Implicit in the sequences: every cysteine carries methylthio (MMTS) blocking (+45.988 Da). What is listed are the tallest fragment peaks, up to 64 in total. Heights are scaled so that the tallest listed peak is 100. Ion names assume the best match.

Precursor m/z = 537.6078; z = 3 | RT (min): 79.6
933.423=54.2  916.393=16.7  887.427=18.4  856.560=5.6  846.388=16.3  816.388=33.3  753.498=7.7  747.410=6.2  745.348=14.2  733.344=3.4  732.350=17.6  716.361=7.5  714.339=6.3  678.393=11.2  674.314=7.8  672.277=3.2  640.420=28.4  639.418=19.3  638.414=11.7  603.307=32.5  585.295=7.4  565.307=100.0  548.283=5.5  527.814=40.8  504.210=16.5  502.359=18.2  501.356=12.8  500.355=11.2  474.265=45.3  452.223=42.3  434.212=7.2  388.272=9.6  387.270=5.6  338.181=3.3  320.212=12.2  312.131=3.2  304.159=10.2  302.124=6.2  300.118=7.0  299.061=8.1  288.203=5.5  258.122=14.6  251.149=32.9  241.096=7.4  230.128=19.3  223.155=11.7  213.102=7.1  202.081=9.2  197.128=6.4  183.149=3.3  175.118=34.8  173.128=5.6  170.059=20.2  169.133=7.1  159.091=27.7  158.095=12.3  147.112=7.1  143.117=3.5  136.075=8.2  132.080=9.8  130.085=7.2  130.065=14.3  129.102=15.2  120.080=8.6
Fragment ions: 175.118 y_1 | 304.159 y_2 | 474.265 y_4 | 603.307 y_5 | 732.350 y_6 | 846.388 y_7 | 933.423 y_8 | 251.149 b_2 | 338.181 b_3 | 452.223 b_4 | 565.307 b_5 | 678.393 b_6 | 585.295 y_5-H2O | 714.339 y_6-H2O | 916.393 y_8-NH3 | 434.212 b_4-H2O | 548.283 b_5-NH3 | 747.410 b_7-H2O | 223.155 a_2 | 202.081 SN internal
Call: HLSNILSNEEGIER
Posterior probability: 99%
Runners-up: nothing close
Modified residues: none
Calculated mass: 1609.8060 Da
Precursor mass error: -2.7 ppm
Protein match: ATP-dependent permease PDR12 (PDR12, Q02785)
Position in protein: 50-63
Species: Saccharomyces cerevisiae
Precursor neutral mass: 1609.802 Da
Order not fixed by the main ion series: H1-L2, G11-I12

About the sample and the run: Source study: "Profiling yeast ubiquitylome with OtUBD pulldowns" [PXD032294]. The sample is from Saccharomyces cerevisiae. Proteins were subjected to digestion with trypsin. Acquisition instrument: Q Exactive.